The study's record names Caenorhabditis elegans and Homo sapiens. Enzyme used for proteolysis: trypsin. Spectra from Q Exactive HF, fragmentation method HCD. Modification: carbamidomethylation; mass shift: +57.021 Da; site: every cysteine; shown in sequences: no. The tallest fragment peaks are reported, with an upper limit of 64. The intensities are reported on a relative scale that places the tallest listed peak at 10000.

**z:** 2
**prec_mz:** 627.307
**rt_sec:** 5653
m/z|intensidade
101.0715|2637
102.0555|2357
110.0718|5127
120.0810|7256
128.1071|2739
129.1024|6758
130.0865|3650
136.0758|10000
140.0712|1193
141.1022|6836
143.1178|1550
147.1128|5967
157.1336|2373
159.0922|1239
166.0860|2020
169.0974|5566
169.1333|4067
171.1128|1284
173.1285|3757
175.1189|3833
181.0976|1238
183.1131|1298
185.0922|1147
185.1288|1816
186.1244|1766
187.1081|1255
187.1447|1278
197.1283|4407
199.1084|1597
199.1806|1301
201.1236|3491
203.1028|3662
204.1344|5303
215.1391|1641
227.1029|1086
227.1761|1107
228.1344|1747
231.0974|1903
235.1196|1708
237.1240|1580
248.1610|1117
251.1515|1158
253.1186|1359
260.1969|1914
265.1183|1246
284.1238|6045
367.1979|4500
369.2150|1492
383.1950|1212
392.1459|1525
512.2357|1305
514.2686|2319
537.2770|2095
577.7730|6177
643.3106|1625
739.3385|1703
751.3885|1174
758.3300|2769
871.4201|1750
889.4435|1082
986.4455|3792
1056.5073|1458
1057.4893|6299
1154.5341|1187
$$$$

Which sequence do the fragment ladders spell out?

With m/z 627.307 and charge 2+, the precursor has a neutral mass of 1252.599 Da.

y ladder from the C-terminus, baseline water + proton = 19.018:
y1 147.1128: +128.0950 = K
y2 204.1344: +57.0216 = G
y3 367.1979: +163.0635 = Y
y4 514.2686: +147.0707 = F
y5 643.3106: +129.0420 = E
y6 758.3300: +115.0194 = D
y7 871.4201: +113.0901 = L/I
y8 986.4455: +115.0254 = D
y9 1057.4893: +71.0438 = A
y10 1154.5341: +97.0448 = P
Beyond the last y ion, up to the whole peptide (MH+): 99.07 = V

b ions: N-terminus first, starting mass one proton (1.007):
b2 197.1283: +196.1210 = a gap consistent with P + V
b(n) 383.1950: +186.0667 = a gap consistent with W, or A + D, or E + G

The peptide in the match is VPADIDEFYGK, at 1252.598 Da by calculation. The mass differences alone cannot distinguish L from I.

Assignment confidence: secure
Fragment assignments:
136.0758 → Y immonium
120.0810 → F immonium
141.1022 → internal PA-CO
129.1024 → y1-H2O
1057.4893 → y9
577.7730 → y10++
284.1238 → internal PAD
147.1128 → y1
169.0974 → internal PA
204.1344 → y2
367.1979 → y3
197.1283 → b2
169.1333 → a2
986.4455 → y8
130.0865 → y1-NH3
758.3300 → y6
102.0555 → E immonium
514.2686 → y4
186.1244 → y2-H2O
871.4201 → y7
643.3106 → y5
392.1459 → internal DEF
512.2357 → internal PADID
187.1081 → y2-NH3
383.1950 → b4
1154.5341 → y10